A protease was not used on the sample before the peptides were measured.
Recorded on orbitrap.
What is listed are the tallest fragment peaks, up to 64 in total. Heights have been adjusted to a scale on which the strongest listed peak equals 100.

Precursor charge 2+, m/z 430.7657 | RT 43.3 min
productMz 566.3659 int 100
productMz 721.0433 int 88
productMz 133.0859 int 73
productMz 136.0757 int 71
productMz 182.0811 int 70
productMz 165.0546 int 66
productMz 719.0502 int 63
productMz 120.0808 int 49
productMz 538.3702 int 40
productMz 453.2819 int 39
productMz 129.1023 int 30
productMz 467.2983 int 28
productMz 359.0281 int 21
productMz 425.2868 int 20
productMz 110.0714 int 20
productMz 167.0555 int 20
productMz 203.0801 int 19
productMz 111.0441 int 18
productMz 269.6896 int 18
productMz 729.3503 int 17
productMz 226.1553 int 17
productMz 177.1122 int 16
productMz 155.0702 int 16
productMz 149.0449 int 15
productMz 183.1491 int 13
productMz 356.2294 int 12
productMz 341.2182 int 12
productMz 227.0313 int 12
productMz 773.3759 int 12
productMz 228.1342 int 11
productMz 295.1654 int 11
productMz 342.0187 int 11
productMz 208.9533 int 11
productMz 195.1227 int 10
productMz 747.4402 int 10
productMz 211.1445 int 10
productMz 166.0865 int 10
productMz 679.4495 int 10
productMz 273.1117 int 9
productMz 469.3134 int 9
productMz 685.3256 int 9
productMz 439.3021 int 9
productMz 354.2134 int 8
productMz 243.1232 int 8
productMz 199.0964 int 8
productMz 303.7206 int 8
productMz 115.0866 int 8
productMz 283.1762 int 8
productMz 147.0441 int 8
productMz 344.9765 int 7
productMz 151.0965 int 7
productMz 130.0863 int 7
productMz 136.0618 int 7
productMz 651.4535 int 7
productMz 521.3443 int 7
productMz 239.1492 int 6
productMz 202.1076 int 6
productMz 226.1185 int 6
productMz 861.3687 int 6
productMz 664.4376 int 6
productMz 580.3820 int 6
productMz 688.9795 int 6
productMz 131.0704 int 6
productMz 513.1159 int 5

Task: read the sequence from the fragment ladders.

The precursor at m/z 430.7657 with charge 2+ has a neutral mass of 859.517 Da.

y ladder (C-terminus first), start = water + proton (19.018):
y1 182.0811: +163.0633 = Y
y2 295.1654: +113.0843 = L/I
y(n) 747.4402: +452.2748 = residues not identified by this step
From the last y ion to the whole peptide (MH+): 113.08 = L/I

b ions in order from the N-terminus, measured from a proton (1.007):
b2 211.1445: +210.1372 = possibly L/I + P (order not shown)
b(n) 467.2983: +256.1538 = possibly K + Q (order not shown)
b(n) 566.3659: +99.0676 = V
b(n) 679.4495: +113.0836 = L/I
Whole peptide (MH+, less water) minus the last b ion: 163.06 = Y

From b 211.1445, y 747.4402 and the neutral mass: 97.05 = P

Partial sequence: LP[gap 256.1538]VLY. Leu and Ile weigh the same, so both are written L.

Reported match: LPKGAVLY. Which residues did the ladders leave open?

- KGA: calculated 256.154, observed 256.1538
Peptide mass: 859.517 Da (calculated).

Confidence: 99%
Labelled peaks: 182.08 [y(1)], 295.17 [y(2)], 747.44 [y(7)], 211.14 [b(2)], 467.30 [b(5)], 566.37 [b(6)], 679.45 [b(7)], 183.15 [a(2)], 439.30 [a(5)], 538.37 [a(6)], 651.45 [a(7)], 228.13 [internal GAV], 283.18 [internal PKG], 341.22 [internal GAVL], 354.21 [internal PKGA], 356.23 [internal KGAV], 453.28 [internal PKGAV], 136.08 [immonium Y]